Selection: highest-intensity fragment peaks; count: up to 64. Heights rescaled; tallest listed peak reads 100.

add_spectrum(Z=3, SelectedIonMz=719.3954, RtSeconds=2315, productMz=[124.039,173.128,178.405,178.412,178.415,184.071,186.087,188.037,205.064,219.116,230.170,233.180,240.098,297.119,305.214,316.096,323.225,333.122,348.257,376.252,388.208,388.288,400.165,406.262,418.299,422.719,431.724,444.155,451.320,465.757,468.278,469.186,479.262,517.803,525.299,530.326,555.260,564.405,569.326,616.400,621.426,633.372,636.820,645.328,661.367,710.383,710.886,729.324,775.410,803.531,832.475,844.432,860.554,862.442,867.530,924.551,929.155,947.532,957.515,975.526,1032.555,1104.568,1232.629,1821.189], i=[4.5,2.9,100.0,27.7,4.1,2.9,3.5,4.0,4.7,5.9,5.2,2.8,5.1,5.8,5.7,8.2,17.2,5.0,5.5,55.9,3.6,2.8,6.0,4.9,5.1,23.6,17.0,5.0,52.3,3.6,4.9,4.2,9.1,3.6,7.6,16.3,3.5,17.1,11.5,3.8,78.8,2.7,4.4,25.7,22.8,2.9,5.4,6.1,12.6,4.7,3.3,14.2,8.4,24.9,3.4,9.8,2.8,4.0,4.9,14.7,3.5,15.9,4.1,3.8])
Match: [TMTpro]-APGMNSLEQGM[Oxidation]VGLK[TMTpro]
Match probability: 0.99
Next best: -
Modified residues: a TMTpro tag on the N-terminus, oxidation on M11 and a TMTpro tag on K15 | Intensity explained: 52% | Bonds covered: 12 of 14 | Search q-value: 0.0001 | Taxon: Homo sapiens | Neutral mass: 2155.164 Da
Assignments:
  186.087 int(QG)
  205.064 int(GM[Oxidation])
  305.214 intact tag
  333.122 int(MNS)
  348.257 a1
  376.252 b1
  400.165 int(PGMN)
  451.320 y1
  530.326 b3
  564.405 y2
  621.426 y3
  633.372 a4
  661.367 b4
  775.410 b5
  803.531 y5-CH4SO
  844.432 b6-H2O
  860.554 y6-CH4SO
  862.442 b6
  867.530 y5
  924.551 y6
  947.532 a7
  957.515 b7-H2O
  975.526 b7
  1104.568 b8
  1232.629 b9

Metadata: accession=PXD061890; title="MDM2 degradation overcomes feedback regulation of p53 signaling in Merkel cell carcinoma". organism=Homo sapiens. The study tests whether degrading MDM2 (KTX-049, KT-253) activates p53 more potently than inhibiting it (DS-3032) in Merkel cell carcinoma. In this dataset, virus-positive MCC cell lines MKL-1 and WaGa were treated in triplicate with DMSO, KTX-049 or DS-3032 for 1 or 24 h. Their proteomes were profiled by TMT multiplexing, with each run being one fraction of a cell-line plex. Digest: trypsin. The spectra come from Orbitrap Fusion Lumos, and fragmentation was by HCD.